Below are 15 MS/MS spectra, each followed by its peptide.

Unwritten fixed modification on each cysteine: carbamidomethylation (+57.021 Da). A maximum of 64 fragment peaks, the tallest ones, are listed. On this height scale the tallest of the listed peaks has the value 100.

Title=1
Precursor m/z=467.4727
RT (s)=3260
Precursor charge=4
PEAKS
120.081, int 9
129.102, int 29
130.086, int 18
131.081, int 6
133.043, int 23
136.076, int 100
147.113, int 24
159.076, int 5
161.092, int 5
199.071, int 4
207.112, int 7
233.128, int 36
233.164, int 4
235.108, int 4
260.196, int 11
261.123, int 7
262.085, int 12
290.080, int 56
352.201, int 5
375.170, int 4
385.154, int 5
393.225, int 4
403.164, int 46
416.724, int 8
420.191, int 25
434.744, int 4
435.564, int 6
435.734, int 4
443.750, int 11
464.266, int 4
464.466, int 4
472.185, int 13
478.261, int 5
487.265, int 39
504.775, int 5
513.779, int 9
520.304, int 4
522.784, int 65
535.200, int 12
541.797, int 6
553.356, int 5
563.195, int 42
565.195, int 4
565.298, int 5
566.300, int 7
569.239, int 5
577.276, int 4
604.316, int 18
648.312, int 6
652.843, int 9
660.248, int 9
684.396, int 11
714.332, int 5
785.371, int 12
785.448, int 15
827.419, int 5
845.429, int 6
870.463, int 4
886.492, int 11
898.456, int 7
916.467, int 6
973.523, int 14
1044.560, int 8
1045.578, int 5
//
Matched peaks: 147.113: y1, 260.196: y2, 553.356: y4, 684.396: y5, 785.448: y6, 393.225: y6^2, 886.492: y7, 443.750: y7^2, 973.523: y8, 487.265: y8^2, 1044.560: y9, 522.784: y9^2, 604.316: y10^2, 652.843: y11^2, 435.564: y11^3, 290.080: b2, 403.164: b3, 563.195: b4, 660.248: b5, 129.102: y1-H2O, 130.086: y1-NH3, 434.744: y7-H2O^2, 478.261: y8-H2O^2, 513.779: y9-H2O^2, 385.154: b3-H2O, 133.043: a1, 262.085: a2, 375.170: a3, 535.200: a4, 131.081: internal AS-CO, 159.076: internal AS, 207.112: internal YA-CO, 233.128: internal PY-CO, 235.108: internal YA, 261.123: internal PY, 136.076: Imm-Y
Assignment: CELCPYASTTMRHLK
Match probability: 0.99
Theoretical neutral mass: 1865.8586 Da | Error: +1.6 ppm | Share of listed intensity explained: 79% | From protein: Transcriptional repressor CTCFL-like (LOC113503682, A0A7E5WLA4)

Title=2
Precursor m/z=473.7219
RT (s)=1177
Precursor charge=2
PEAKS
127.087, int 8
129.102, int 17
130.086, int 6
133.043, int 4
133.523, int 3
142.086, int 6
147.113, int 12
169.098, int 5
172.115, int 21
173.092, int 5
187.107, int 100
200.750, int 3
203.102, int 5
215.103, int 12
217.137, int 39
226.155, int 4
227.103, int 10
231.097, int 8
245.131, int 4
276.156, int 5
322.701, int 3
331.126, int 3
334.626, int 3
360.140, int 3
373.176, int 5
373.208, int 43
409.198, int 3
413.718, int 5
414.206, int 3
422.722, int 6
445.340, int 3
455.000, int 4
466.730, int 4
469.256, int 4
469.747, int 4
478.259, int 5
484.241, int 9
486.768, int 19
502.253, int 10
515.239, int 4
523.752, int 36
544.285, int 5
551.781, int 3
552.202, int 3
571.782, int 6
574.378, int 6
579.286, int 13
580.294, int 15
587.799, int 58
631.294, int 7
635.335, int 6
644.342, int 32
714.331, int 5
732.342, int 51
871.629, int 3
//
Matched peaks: 147.113: y1, 276.156: y2, 373.208: y3, 502.253: y4, 631.294: y5, 732.342: y6, 215.103: b2, 129.102: y1-H2O, 130.086: y1-NH3, 484.241: y4-H2O, 714.331: y6-H2O, 187.107: a2, 360.140: internal TEE
Assignment: DVTEEPEK
Match probability: 0.99
Theoretical neutral mass: 945.4291 Da | Error: +0.1 ppm | Share of listed intensity explained: 42% | From protein: 26S proteasome regulatory subunit 7 (LOC113499378, A0A7E5W5Z7)

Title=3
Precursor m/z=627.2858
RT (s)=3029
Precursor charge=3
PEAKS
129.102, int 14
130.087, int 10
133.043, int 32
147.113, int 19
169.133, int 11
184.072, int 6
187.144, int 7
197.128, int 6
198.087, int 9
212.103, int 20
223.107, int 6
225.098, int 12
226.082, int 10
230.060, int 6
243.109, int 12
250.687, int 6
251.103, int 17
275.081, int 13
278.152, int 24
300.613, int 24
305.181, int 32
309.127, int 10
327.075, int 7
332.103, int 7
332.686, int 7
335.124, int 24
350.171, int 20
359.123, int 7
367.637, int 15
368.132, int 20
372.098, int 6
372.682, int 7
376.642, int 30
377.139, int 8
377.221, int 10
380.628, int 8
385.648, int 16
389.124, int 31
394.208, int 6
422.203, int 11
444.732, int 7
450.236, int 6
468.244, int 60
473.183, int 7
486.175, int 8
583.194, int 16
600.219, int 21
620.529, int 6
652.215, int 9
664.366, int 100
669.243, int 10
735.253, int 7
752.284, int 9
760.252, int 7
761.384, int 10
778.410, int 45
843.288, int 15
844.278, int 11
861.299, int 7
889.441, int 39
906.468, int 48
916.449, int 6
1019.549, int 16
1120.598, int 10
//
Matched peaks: 147.113: y1, 305.181: y3, 468.244: y4, 664.366: y6, 332.686: y6^2, 778.410: y7, 906.468: y8, 1019.549: y9, 1120.598: y10, 275.081: b2, 332.103: b3, 389.124: b4, 486.175: b5, 600.219: b6, 760.252: b7, 861.299: b8, 129.102: y1-H2O, 130.087: y1-NH3, 450.236: y4-H2O, 761.384: y7-NH3, 889.441: y8-NH3, 444.732: y8-H2O^2, 372.098: b4-NH3, 583.194: b6-NH3, 843.288: b8-H2O, 844.278: b8-NH3, 133.043: a1, 169.133: internal PV-CO, 197.128: internal PV, 212.103: internal PN, 243.109: internal QN, 473.183: internal PNCT
Assignment: CNGGPNCTIQNPVYGTK
Match probability: 0.99
Theoretical neutral mass: 1878.8353 Da | Error: +0.2 ppm | Share of listed intensity explained: 64% | From protein: Chromodomain-helicase-DNA-binding protein 7 (LOC113501251, A0A7E5WBN9)

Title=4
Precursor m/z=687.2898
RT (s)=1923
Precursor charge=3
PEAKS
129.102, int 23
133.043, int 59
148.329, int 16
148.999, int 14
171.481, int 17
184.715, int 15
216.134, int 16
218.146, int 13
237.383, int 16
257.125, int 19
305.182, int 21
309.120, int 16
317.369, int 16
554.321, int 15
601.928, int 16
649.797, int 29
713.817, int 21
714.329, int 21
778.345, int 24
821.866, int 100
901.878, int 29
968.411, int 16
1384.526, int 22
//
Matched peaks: 305.182: y3, 968.411: y9, 649.797: y12^2, 713.817: y13^2, 778.345: y14^2, 821.866: y15^2, 901.878: y16^2, 129.102: y1-H2O, 216.134: y2-H2O, 133.043: Imm-C(cam)
Assignment: EGACSEQSSRMTAMDNASK
Match probability: 0.90
Theoretical neutral mass: 2058.8405 Da | Error: +3.4 ppm | Share of listed intensity explained: 61% | From protein: ATP synthase subunit gamma (LOC113503155, A0A7E5WKB5)

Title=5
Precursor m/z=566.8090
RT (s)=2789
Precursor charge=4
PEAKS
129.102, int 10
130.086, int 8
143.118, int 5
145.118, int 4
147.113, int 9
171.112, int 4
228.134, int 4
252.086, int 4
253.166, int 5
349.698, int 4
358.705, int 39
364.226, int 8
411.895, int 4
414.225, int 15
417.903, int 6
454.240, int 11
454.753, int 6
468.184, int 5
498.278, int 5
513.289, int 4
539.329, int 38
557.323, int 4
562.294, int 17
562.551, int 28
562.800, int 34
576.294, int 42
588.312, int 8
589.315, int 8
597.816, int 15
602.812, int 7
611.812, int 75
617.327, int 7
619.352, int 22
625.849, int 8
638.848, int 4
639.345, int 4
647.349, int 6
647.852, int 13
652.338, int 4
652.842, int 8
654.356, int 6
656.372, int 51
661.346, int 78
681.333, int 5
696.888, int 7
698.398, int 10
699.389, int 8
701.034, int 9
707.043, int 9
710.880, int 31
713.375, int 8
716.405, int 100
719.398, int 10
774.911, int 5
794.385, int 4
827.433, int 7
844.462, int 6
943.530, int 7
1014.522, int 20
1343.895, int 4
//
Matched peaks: 147.113: y1, 619.352: y6, 716.405: y7, 358.705: y7^2, 844.462: y8, 943.530: y9, 557.323: y11^2, 625.849: y12^2, 656.372: b6, 1014.522: b10, 576.294: b11^2, 611.812: b12^2, 661.346: b13^2, 710.880: b14^2, 774.911: b15^2, 129.102: y1-H2O, 130.086: y1-NH3, 698.398: y7-H2O, 349.698: y7-H2O^2, 827.433: y8-NH3, 414.225: y8-NH3^2, 513.289: y10-NH3^2, 253.166: b2-NH3, 639.345: b6-NH3, 602.812: b12-H2O^2, 652.338: b13-H2O^2, 562.551: prec-NH3^4, 143.118: internal GL-CO, 171.112: internal GL, 228.134: internal VQ, 562.800: prec-NH3^4 13C
Assignment: IRGLTDVSGDHAVVQPGTRSAK
Match probability: 0.90
Theoretical neutral mass: 2263.2033 Da | Error: +1.6 ppm | Share of listed intensity explained: 73% | From protein: Protein bric-a-brac 1-like isoform X1 (LOC113504132, A0A7E5WN09)

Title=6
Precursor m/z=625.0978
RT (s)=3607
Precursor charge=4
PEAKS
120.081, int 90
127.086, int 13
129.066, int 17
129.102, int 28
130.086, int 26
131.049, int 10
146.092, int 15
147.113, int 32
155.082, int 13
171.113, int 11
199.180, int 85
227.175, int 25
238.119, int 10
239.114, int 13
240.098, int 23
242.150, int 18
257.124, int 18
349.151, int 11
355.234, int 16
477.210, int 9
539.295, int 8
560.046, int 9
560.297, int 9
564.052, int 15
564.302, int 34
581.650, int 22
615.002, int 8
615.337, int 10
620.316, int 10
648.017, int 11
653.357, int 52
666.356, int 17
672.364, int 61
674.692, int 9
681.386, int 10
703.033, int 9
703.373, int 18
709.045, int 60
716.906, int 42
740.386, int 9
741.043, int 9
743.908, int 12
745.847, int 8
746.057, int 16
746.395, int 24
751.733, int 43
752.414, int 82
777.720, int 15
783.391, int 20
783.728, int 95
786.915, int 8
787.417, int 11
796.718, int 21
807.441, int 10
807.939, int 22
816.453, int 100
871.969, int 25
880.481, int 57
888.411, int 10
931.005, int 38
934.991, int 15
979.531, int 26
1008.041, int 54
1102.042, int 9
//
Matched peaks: 147.113: y1, 681.386: y12^2, 716.906: y13^2, 816.453: y15^2, 880.481: y16^2, 931.005: y17^2, 979.531: y18^2, 653.357: y18^3, 1008.041: y19^2, 672.364: y19^3, 227.175: b2, 355.234: b3, 129.102: y1-H2O, 130.086: y1-NH3, 743.908: y14-NH3^2, 807.441: y15-H2O^2, 807.939: y15-NH3^2, 871.969: y16-NH3^2, 199.180: a2, 127.086: internal GP-CO, 155.082: internal GP, 171.113: internal AV, 242.150: internal LQ, 257.124: internal QQ, 120.081: Imm-F
Assignment: LLQQGPTQQAAAVSQRRDAFLAK
Match probability: 0.99
Theoretical neutral mass: 2496.3561 Da | Error: +2.4 ppm | Share of listed intensity explained: 54% | From protein: Spectrin beta chain, non-erythrocytic 1 isoform X1 (LOC113507246, A0A7E5WZP3)

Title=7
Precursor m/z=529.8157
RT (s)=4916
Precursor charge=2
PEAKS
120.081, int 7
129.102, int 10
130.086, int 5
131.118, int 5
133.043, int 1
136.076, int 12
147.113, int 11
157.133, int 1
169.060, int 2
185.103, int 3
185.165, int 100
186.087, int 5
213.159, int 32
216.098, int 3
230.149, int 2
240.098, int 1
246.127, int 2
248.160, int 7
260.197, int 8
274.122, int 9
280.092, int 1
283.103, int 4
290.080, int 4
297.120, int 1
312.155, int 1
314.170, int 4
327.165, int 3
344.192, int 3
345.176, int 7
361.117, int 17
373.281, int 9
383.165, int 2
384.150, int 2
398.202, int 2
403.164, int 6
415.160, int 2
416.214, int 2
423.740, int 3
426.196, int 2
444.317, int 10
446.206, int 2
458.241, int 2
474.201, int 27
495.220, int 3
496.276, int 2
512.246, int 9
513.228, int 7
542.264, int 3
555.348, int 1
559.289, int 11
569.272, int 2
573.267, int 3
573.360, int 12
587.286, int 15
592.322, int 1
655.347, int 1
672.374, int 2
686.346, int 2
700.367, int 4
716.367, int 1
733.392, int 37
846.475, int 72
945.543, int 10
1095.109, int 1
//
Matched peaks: 147.113: y1, 260.197: y2, 373.281: y3, 444.317: y4, 573.360: y5, 733.392: y6, 846.475: y7, 423.740: y7^2, 945.543: y8, 213.159: b2, 129.102: y1-H2O, 130.086: y1-NH3, 555.348: y5-H2O, 716.367: y6-NH3, 185.165: a2, 246.127: internal LC-CO, 274.122: internal LC, 290.080: internal CE, 314.170: internal EAL, 361.117: internal CEA, 403.164: internal LCE, 474.201: internal LCEA, 133.043: Imm-C(cam)
Assignment: LVLCEALLK
Match probability: 0.99
Theoretical neutral mass: 1057.6206 Da | Error: -3.5 ppm | Share of listed intensity explained: 72% | From protein: THO complex subunit 2 (LOC113508377, A0A7E5X1X0)

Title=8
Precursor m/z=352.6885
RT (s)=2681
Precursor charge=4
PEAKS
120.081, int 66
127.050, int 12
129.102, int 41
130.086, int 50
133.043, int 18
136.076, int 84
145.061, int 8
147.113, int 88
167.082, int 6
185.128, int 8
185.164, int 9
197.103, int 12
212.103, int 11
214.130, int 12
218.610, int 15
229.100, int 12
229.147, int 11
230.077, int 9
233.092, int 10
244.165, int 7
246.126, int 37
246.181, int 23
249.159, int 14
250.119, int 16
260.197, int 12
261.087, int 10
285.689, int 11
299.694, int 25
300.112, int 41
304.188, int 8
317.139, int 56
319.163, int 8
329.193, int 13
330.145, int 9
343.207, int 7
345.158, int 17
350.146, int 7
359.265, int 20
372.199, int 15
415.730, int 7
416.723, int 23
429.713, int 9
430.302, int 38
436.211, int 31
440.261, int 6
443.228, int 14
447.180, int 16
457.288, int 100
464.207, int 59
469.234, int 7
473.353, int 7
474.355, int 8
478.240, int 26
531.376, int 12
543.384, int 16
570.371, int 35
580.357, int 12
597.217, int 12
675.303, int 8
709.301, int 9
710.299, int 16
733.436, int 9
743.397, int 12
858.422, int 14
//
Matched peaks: 147.113: y1, 244.165: y2, 457.288: y4, 229.147: y4^2, 570.371: y5, 285.689: y5^2, 733.436: y6, 317.139: b2, 464.207: b3, 675.303: b5, 129.102: y1-H2O, 130.086: y1-NH3, 440.261: y4-NH3, 415.730: y7-NH3^2, 300.112: b2-NH3, 447.180: b3-NH3, 133.043: a1, 436.211: a3, 212.103: internal PN, 214.130: internal GR, 120.081: Imm-F, 136.076: Imm-Y
Assignment: CRFPNYIGRPK
Match probability: 0.99
Theoretical neutral mass: 1406.7241 Da | Error: +0.5 ppm | Share of listed intensity explained: 57% | From protein: Beta-centractin (LOC113492327, A0A7E5VBD2)

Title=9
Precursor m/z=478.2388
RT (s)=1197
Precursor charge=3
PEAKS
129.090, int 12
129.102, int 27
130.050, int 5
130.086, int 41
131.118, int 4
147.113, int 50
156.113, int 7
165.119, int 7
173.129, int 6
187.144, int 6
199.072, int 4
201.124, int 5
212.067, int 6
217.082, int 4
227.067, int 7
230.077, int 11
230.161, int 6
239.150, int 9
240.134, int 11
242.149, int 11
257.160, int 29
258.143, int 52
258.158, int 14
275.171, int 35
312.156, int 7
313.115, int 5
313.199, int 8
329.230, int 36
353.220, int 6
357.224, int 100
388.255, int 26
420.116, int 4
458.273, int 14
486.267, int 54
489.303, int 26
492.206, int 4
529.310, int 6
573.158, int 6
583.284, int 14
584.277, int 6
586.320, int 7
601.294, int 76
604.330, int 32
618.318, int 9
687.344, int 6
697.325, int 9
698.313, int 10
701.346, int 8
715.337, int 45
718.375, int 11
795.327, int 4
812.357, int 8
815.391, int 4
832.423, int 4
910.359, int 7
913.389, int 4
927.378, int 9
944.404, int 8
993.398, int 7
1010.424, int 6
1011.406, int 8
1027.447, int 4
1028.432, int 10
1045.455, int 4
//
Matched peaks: 147.113: y1, 275.171: y2, 388.255: y3, 489.303: y4, 604.330: y5, 718.375: y6, 832.423: y7, 258.158: b2, 357.224: b3, 486.267: b4, 601.294: b5, 715.337: b6, 944.404: b8, 1045.455: b9, 129.102: y1-H2O, 130.086: y1-NH3, 257.160: y2-H2O, 258.143: y2-NH3, 586.320: y5-H2O, 701.346: y6-NH3, 815.391: y7-NH3, 583.284: b5-H2O, 697.325: b6-H2O, 698.313: b6-NH3, 812.357: b7-NH3, 927.378: b8-NH3, 1027.447: b9-H2O, 1028.432: b9-NH3, 230.161: a2, 329.230: a3, 458.273: a4, 687.344: a6, 173.129: internal TV-CO, 199.072: internal DT-H2O, 201.124: internal TV, 217.082: internal DT, 230.077: internal DN, 242.149: internal IQ
Assignment: RTVEDNNDTIQK
Match probability: 0.99
Theoretical neutral mass: 1431.6954 Da | Error: -0.6 ppm | Share of listed intensity explained: 83% | From protein: Transforming acidic coiled-coil-containing protein 3-like (LOC113498927, A0A7E5W2Z6)

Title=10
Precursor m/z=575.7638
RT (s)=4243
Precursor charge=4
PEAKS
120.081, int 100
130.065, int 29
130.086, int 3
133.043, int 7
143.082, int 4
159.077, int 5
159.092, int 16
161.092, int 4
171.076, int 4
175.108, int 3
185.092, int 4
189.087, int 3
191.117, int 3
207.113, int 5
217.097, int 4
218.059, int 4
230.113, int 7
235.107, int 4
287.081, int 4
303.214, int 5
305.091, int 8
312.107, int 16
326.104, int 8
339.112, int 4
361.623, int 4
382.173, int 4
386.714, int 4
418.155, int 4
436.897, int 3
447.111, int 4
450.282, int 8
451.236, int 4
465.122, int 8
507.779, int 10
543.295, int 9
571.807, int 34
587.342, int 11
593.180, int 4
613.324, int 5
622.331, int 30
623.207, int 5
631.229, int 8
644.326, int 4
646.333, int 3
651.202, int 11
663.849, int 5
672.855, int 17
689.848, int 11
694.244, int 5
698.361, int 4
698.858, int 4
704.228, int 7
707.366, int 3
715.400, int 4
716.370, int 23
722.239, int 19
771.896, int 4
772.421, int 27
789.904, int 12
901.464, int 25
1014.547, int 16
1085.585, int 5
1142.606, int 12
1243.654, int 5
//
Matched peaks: 303.214: y2, 450.282: y3, 587.342: y4, 715.400: y5, 772.421: y6, 386.714: y6^2, 901.464: y7, 451.236: y7^2, 1014.547: y8, 507.779: y8^2, 1085.585: y9, 543.295: y9^2, 1142.606: y10, 571.807: y10^2, 1243.654: y11, 622.331: y11^2, 672.855: y12^2, 716.370: y13^2, 789.904: y14^2, 218.059: b2, 305.091: b3, 465.122: b4, 651.202: b5, 722.239: b6, 130.086: y1-NH3, 613.324: y11-H2O^2, 663.849: y12-H2O^2, 707.366: y13-H2O^2, 287.081: b3-H2O, 447.111: b4-H2O, 704.228: b6-H2O, 133.043: a1, 623.207: a5, 694.244: a6, 159.077: internal TG, 161.092: internal ST-CO, 171.076: internal ST-H2O, 189.087: internal ST, 207.113: internal FS-CO, 217.097: internal FS-H2O, 230.113: internal TGA, 235.107: internal FS, 418.155: internal CWA, 120.081: Imm-F, 159.092: Imm-W
Assignment: CGSCWAFSTTGALEGQHFRK
Match probability: 0.99
Theoretical neutral mass: 2299.0263 Da | Error: -0.1 ppm | Share of listed intensity explained: 81% | From protein: Cathepsin L-like (LOC113506377, A0A7E5WWZ6)

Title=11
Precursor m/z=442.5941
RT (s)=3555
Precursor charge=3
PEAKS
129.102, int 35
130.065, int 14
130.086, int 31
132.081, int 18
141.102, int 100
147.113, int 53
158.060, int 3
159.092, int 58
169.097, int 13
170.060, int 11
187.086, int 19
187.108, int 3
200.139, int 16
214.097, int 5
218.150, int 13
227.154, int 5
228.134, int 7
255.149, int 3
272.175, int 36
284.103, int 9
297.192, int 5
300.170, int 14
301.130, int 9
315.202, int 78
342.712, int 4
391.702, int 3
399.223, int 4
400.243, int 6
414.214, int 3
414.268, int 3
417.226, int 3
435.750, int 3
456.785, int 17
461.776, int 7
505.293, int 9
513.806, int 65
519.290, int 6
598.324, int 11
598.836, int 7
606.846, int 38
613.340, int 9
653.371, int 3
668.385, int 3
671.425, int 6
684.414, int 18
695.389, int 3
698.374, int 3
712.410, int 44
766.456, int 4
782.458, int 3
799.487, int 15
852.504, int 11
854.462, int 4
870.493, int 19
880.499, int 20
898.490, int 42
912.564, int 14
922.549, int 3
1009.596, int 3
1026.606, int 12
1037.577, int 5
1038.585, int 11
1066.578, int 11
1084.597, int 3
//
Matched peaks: 147.113: y1, 218.150: y2, 315.202: y3, 414.268: y4, 671.425: y6, 400.243: y7^2, 912.564: y8, 456.785: y8^2, 1026.606: y9, 513.806: y9^2, 606.846: y10^2, 300.170: b2, 414.214: b3, 129.102: y1-H2O, 130.086: y1-NH3, 200.139: y2-H2O, 297.192: y3-H2O, 782.458: y7-NH3, 505.293: y9-NH3^2, 272.175: a2, 141.102: internal PA-CO, 169.097: internal PA, 228.134: internal NL, 301.130: internal WN, 159.092: Imm-W
Assignment: LWNLQRTVPAK
Match probability: 0.99
Theoretical neutral mass: 1324.7616 Da | Error: -0.8 ppm | Share of listed intensity explained: 63% | From protein: Striatin-3 (LOC113497250, A0A7E5VW16)

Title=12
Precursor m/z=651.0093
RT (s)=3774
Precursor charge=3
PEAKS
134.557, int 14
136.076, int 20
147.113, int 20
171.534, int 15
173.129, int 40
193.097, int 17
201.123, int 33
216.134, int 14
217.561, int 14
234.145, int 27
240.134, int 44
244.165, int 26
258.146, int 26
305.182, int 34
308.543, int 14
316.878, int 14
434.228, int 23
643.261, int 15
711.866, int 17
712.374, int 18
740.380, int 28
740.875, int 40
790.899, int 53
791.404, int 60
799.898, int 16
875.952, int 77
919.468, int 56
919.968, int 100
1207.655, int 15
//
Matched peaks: 147.113: y1, 234.145: y2, 305.182: y3, 434.228: y4, 711.866: y13^2, 740.380: y14^2, 790.899: y15^2, 875.952: y17^2, 919.468: y18^2, 201.123: b2, 258.146: b3, 216.134: y2-H2O, 240.134: b3-H2O, 173.129: a2, 136.076: Imm-Y, 712.374: y13^2 13C, 740.875: y14^2 13C, 791.404: y15^2 13C, 919.968: y18^2 13C
Assignment: LSGLTGPTVRDVSYAEASK
Match probability: 0.99
Theoretical neutral mass: 1950.0058 Da | Error: +0.1 ppm | Share of listed intensity explained: 82%

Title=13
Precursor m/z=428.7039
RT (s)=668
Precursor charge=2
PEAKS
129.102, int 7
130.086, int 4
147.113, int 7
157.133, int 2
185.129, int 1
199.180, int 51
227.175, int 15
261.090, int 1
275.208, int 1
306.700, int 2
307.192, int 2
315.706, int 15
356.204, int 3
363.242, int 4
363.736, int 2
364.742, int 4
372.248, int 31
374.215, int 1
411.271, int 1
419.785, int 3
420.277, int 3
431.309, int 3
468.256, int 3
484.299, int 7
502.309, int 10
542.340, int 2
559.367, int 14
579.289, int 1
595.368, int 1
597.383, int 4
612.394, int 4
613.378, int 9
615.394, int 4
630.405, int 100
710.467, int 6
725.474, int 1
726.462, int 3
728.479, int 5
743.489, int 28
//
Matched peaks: 147.113: y1, 468.256: y4, 261.090: b2, 129.102: y1-H2O, 130.086: y1-NH3, 579.289: y5-NH3
Assignment: (ac)-AM(ox)QPHSK
Match probability: 0.90
Theoretical neutral mass: 855.3909 Da | Error: +2.8 ppm | Share of listed intensity explained: 6%

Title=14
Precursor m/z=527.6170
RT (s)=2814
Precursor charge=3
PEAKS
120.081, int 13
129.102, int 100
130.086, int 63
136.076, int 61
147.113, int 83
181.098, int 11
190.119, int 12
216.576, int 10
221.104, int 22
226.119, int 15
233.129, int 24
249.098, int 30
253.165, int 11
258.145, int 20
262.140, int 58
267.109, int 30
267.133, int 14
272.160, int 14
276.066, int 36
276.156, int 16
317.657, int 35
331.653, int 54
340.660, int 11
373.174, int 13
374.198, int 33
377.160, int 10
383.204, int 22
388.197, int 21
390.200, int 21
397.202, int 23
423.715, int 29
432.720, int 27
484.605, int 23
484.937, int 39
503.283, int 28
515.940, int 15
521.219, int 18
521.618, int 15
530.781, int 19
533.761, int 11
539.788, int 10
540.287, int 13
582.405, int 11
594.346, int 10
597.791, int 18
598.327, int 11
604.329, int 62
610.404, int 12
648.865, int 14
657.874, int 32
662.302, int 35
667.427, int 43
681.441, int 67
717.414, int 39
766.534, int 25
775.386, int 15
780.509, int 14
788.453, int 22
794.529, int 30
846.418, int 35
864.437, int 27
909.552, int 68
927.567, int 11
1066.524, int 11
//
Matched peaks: 147.113: y1, 276.156: y2, 390.200: y3, 503.283: y4, 604.329: y5, 717.414: y6, 788.453: y7, 657.874: y11^2, 484.605: y12^3, 267.109: b2, 340.660: b5^2, 397.202: b6^2, 864.437: b7, 432.720: b7^2, 539.788: b9^2, 129.102: y1-H2O, 130.086: y1-NH3, 258.145: y2-H2O, 373.174: y3-NH3, 648.865: y11-H2O^2, 249.098: b2-H2O, 377.160: b3-H2O, 267.133: b4-H2O^2, 662.302: b5-H2O, 331.653: b5-H2O^2, 775.386: b6-H2O, 388.197: b6-H2O^2, 846.418: b7-H2O, 423.715: b7-H2O^2, 530.781: b9-H2O^2, 521.618: prec-H2O^3, 484.937: y12^3 13C, 540.287: b9^2 13C
Assignment: EHQRELAITLNEK
Match probability: 0.99
Theoretical neutral mass: 1579.8318 Da | Error: -1.7 ppm | Share of listed intensity explained: 57% | From protein: FACT complex subunit (LOC113504542, A0A7E5WQQ8)

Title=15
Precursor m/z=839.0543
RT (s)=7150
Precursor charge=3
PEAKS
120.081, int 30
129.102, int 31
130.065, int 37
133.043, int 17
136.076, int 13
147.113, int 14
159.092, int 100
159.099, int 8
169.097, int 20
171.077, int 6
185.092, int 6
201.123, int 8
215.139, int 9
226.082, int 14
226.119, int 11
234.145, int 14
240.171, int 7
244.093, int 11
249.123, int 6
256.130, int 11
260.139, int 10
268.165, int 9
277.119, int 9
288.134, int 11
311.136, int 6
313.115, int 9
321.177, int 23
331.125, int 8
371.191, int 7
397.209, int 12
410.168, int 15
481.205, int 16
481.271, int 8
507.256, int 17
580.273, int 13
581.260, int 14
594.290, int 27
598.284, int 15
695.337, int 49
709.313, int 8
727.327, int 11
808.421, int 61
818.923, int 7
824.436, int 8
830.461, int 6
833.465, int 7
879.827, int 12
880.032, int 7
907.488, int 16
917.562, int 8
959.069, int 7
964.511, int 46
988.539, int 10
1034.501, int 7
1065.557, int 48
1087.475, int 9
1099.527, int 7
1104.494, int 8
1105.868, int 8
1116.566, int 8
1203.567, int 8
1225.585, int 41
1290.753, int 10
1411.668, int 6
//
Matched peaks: 147.113: y1, 234.145: y2, 321.177: y3, 507.256: y4, 594.290: y5, 695.337: y6, 808.421: y7, 907.488: y8, 964.511: y9, 1065.557: y10, 1225.585: y11, 1411.668: y12, 244.093: b2, 331.125: b3, 598.284: b6, 727.327: b7, 1104.494: b10, 129.102: y1-H2O, 226.082: b2-H2O, 313.115: b3-H2O, 410.168: b4-H2O, 481.205: b5-H2O, 580.273: b6-H2O, 581.260: b6-NH3, 709.313: b7-H2O, 169.097: internal PA, 185.092: internal SP, 215.139: internal LT, 249.123: internal EF-CO, 256.130: internal SPA, 260.139: internal TW-CO, 268.165: internal PAV, 277.119: internal EF, 288.134: internal TW, 397.209: internal PAVE, 120.081: Imm-F, 133.043: Imm-C(cam), 159.092: Imm-W
Assignment: ENSPAVEFETWCTGVLTSWSSK
Match probability: 0.99
Theoretical neutral mass: 2514.1373 Da | Error: +1.5 ppm | Share of listed intensity explained: 77%

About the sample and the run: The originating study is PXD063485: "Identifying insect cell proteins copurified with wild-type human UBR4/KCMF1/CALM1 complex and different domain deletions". The sample derives from Trichoplusia ni. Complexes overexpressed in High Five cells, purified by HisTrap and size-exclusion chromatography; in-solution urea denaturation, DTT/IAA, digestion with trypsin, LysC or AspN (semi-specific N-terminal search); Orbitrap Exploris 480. Sample conditions: strain: High Five cells; material: purified recombinant human UBR4/KCMF1/CALM1 complex with copurified insect proteins; extract: HisTrap affinity and size-exclusion purification. Protein cleavage by trypsin. Acquisition details: instrument Orbitrap Exploris 480, fragmentation HCD.